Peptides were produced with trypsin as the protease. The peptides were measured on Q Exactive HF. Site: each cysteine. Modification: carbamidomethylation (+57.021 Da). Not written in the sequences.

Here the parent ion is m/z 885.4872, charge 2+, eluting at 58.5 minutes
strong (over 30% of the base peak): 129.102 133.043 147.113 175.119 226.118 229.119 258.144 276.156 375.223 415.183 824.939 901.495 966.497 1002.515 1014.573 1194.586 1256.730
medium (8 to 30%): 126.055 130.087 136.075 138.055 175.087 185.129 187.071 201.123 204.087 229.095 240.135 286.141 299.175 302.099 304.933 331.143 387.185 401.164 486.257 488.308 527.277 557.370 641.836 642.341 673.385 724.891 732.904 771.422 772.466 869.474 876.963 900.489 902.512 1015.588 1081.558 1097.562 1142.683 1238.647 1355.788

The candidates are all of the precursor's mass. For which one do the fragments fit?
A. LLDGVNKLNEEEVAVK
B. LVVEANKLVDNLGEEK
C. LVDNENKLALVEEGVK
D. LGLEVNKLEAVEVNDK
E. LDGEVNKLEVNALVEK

Answer E: LDGEVNKLEVNALVEK.

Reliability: 0.99
Labelled peaks:
- y_1 +K, 147.113
- y_2 +E, 276.156
- y_3 +V, 375.223
- y_4 +L, 488.308
- y_6 +NA, 673.385
- y_7 +V, 772.466
- y_8 +E, 901.495
- y_9 +L, 1014.573
- y_10 +K, 1142.683
- y_11 +N, 1256.730
- y_12 +V, 1355.788
- y_14^2 +GE, 771.422
- b_2 +LD, 229.119
- b_3 +G, 286.141
- b_4 +E, 415.183
- b_8, 869.474
- b_10 +EV, 1097.562
- b_12^2 +NA, 641.836
- y_1-H2O, 129.102
- y_1-NH3, 130.087
- b_11-NH3, 1194.586
- a_2, 201.123
- a_3, 258.144
- a_4, 387.185
- precursor-NH3^2, 876.963
- internal AL, 185.129
- internal GE, 187.071
- internal DGE, 302.099
- internal DGEV, 401.164
- b_12^2 iso1, 642.341